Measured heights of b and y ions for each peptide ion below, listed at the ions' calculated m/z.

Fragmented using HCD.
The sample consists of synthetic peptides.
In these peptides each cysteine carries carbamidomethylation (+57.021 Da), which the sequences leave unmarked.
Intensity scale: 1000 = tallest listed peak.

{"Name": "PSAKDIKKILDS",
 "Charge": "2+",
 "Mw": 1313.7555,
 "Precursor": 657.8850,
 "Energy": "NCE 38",
 "mz": [185.092, 499.251, 256.129, 491.308, 612.335, 221.077, 547.850, 575.340, 384.224, 434.766, 703.435, 740.430, 609.359, 931.546, 605.364, 106.050, 868.525, 816.519, 565.843, 530.324, 981.609, 1059.641, 334.161, 1130.678, 370.719, 1217.710],
 "intensity": [1000, 710, 640, 630, 520, 400, 400, 390, 350, 350, 300, 280, 260, 260, 240, 210, 210, 200, 170, 160, 160, 150, 100, 80, 70, 60],
 "ion": ["b(2)", "b(5)", "b(3)", "b(9)(2+)", "b(6)", "y(2)", "b(10)(2+)", "y(5)", "b(4)", "b(8)(2+)", "y(6)", "b(7)", "y(11)(2+)", "y(8)", "b(11)(2+)", "y(1)", "b(8)", "y(7)", "y(10)(2+)", "y(9)(2+)", "b(9)", "y(9)", "y(3)", "y(10)", "b(7)(2+)", "y(11)"]}

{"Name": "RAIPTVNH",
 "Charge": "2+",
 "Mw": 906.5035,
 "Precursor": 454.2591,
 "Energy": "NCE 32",
 "mz": [156.077, 752.441, 270.120, 539.330, 638.398, 341.230, 567.289, 369.188],
 "intensity": [1000, 460, 240, 190, 190, 150, 50, 30],
 "ion": ["y(1)", "b(7)", "y(2)", "b(5)", "b(6)", "b(3)", "y(5)", "y(3)"]}

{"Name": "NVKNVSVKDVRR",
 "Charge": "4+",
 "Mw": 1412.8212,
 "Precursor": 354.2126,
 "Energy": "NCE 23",
 "mz": [215.648, 492.777, 400.911, 430.259, 433.933, 386.743, 536.815, 175.119, 337.209, 214.119, 456.257, 479.793, 600.862, 555.325, 642.357, 741.425],
 "intensity": [1000, 380, 160, 140, 110, 90, 80, 40, 40, 30, 30, 30, 30, 20, 10, 10],
 "ion": ["y(3)(2+)", "b(9)(2+)", "y(10)(3+)", "y(7)(2+)", "y(11)(3+)", "y(6)(2+)", "y(9)(2+)", "y(1)", "y(5)(2+)", "b(2)", "b(4)", "y(8)(2+)", "y(10)(2+)", "b(5)", "b(6)", "b(7)"]}

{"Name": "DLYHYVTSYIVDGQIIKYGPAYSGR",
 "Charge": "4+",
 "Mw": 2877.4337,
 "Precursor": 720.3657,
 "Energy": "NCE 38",
 "mz": [870.410, 707.347, 998.505, 692.304, 529.241, 1111.589, 650.326, 791.372, 762.894, 499.756, 812.428, 482.236, 705.380, 892.420, 319.172, 553.273, 979.452, 1224.674, 175.119, 1142.515, 556.298, 325.666, 229.118, 1255.599, 232.140, 868.970, 396.190, 612.840, 628.303, 1524.781, 392.182, 446.714, 676.870, 1409.754],
 "intensity": [1000, 780, 640, 490, 460, 450, 370, 350, 190, 180, 180, 170, 170, 150, 140, 140, 130, 130, 110, 100, 90, 70, 60, 60, 50, 50, 40, 30, 30, 30, 20, 20, 20, 20],
 "ion": ["y(8)", "y(7)", "y(9)", "b(5)", "b(4)", "y(10)", "y(6)", "b(6)", "y(14)(2+)", "y(9)(2+)", "y(15)(2+)", "y(4)", "y(13)(2+)", "b(7)", "y(3)", "y(5)", "b(8)", "y(11)", "y(1)", "b(9)", "y(10)(2+)", "y(6)(2+)", "b(2)", "b(10)", "y(2)", "y(16)(2+)", "b(6)(2+)", "y(11)(2+)", "b(10)(2+)", "y(14)", "b(3)", "b(7)(2+)", "y(12)(2+)", "y(13)"]}

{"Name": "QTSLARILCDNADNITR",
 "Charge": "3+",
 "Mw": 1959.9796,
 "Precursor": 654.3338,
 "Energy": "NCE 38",
 "mz": [503.294, 866.444, 803.401, 175.119, 618.321, 689.358, 766.386, 1078.458, 918.428, 276.167, 916.968, 389.251, 822.928, 1191.542, 730.867, 230.114, 1304.626, 843.417, 1043.567, 657.368, 672.340],
 "intensity": [1000, 800, 450, 440, 440, 320, 270, 230, 210, 200, 200, 130, 130, 130, 80, 70, 70, 50, 40, 20, 20],
 "ion": ["y(4)", "y(15)(2+)", "y(7)", "y(1)", "y(5)", "y(6)", "y(13)(2+)", "y(9)", "y(8)", "y(2)", "y(16)(2+)", "y(3)", "y(14)(2+)", "y(10)", "y(12)(2+)", "b(2)", "y(11)", "b(15)(2+)", "b(9)", "b(6)", "b(12)(2+)"]}

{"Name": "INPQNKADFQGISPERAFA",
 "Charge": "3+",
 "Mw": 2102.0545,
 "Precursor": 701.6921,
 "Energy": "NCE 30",
 "mz": [777.389, 690.357, 938.471, 228.134, 947.495, 345.682, 890.473, 389.198, 881.448, 593.304, 825.915, 464.262, 1408.686, 607.302, 1075.553, 1222.621, 820.407, 889.945, 1337.648, 237.123, 995.492, 1213.596, 538.280, 768.894, 1028.516, 514.762, 567.289, 1536.781, 1650.823],
 "intensity": [1000, 720, 690, 510, 470, 190, 150, 120, 100, 80, 80, 70, 60, 50, 50, 50, 40, 40, 40, 30, 30, 30, 20, 20, 20, 10, 10, 10, 10],
 "ion": ["y(7)", "y(6)", "y(17)(2+)", "b(2)", "y(9)", "y(6)(2+)", "y(8)", "y(7)(2+)", "b(8)", "y(5)", "y(15)(2+)", "y(4)", "y(13)", "b(11)(2+)", "y(10)", "y(11)", "b(15)(2+)", "y(16)(2+)", "y(12)", "y(2)", "y(18)(2+)", "b(11)", "y(10)(2+)", "y(14)(2+)", "b(9)", "b(9)(2+)", "b(5)", "y(14)", "y(15)"]}

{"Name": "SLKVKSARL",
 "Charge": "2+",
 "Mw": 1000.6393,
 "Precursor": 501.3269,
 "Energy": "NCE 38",
 "mz": [673.436, 574.367, 801.531, 446.272, 401.269, 428.287, 201.123, 329.218, 359.240, 457.811, 287.687, 288.203],
 "intensity": [1000, 920, 460, 320, 250, 160, 60, 40, 40, 40, 20, 10],
 "ion": ["y(6)", "y(5)", "y(7)", "y(4)", "y(7)(2+)", "b(4)", "b(2)", "b(3)", "y(3)", "y(8)(2+)", "y(5)(2+)", "y(2)"]}

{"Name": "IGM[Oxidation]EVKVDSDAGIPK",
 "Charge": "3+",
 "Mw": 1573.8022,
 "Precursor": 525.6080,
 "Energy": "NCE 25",
 "mz": [731.366, 244.166, 702.856, 629.338, 171.113, 564.817, 1218.567, 485.308, 687.367, 802.394, 515.282, 546.259, 444.728, 414.271, 545.758, 609.787, 901.463, 318.148, 387.215, 447.191, 488.244, 600.335, 674.354, 147.113],
 "intensity": [1000, 240, 230, 100, 80, 70, 70, 60, 60, 60, 50, 50, 40, 30, 30, 30, 30, 20, 20, 20, 20, 20, 20, 10],
 "ion": ["y(14)(2+)", "y(2)", "y(13)(2+)", "y(12)(2+)", "b(2)", "y(11)(2+)", "b(12)", "y(5)", "y(7)", "y(8)", "y(10)(2+)", "b(5)", "b(8)(2+)", "y(4)", "b(10)(2+)", "b(12)(2+)", "y(9)", "b(3)", "b(7)(2+)", "b(4)", "b(9)(2+)", "y(6)", "b(6)", "y(1)"]}

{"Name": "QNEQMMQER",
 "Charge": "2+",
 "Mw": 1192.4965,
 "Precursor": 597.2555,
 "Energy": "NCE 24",
 "mz": [563.261, 694.301, 432.220, 822.360, 951.402, 304.162, 372.151, 243.109, 175.119, 1065.445, 411.683, 500.210, 476.205, 533.226, 631.250, 762.291],
 "intensity": [1000, 770, 670, 420, 390, 320, 220, 170, 160, 110, 60, 60, 50, 40, 40, 20],
 "ion": ["y(4)", "y(5)", "y(3)", "y(6)", "y(7)", "y(2)", "b(3)", "b(2)", "y(1)", "y(8)", "y(6)(2+)", "b(4)", "y(7)(2+)", "y(8)(2+)", "b(5)", "b(6)"]}